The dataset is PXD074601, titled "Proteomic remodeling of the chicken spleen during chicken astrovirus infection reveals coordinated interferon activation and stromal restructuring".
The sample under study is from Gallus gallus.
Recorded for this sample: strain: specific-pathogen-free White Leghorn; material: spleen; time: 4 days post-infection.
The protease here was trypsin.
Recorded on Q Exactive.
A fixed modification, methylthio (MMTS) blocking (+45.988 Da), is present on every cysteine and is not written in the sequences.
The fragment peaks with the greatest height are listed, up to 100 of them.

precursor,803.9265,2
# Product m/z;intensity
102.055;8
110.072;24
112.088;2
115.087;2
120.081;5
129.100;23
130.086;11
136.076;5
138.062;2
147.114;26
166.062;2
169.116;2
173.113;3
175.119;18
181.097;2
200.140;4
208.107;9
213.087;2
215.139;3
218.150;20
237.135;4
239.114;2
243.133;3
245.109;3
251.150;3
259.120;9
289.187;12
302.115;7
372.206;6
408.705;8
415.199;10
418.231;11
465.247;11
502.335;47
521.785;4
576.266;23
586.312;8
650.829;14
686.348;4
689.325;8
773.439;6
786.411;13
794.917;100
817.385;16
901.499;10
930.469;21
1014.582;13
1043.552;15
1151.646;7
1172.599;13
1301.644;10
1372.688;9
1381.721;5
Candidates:
  QPTEHLQLLEEAAK: near certain
PTMs: none; Elemental formula: C70H115N19O24; Theoretical neutral mass: 1605.8362 Da; Matched intensity: 68%; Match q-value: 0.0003; Residues the ladder does not order: Q1-P2, T3-E4, L8-E10
Matched peaks:
147.114	y1
218.150	y2
289.187	y3
418.231	y4
773.439	y7
901.499	y8
1014.582	y9
1151.646	y10
1381.721	y12
130.086	y1-NH3
200.140	y2-H2O
208.107	b2-H2O
689.325	b6-NH3
817.385	b7-NH3
408.705	b7-H2O++
930.469	b8-NH3
465.247	b8-H2O++
1043.552	b9-NH3
521.785	b9-H2O++
1172.599	b10-NH3
586.312	b10-H2O++
1301.644	b11-NH3
650.829	b11-H2O++
1372.688	b12-NH3
686.348	b12-H2O++
794.917	p-H2O++
215.139	int LE-CO
243.133	int LE
251.150	int HL
102.055	imm. E
110.072	imm. H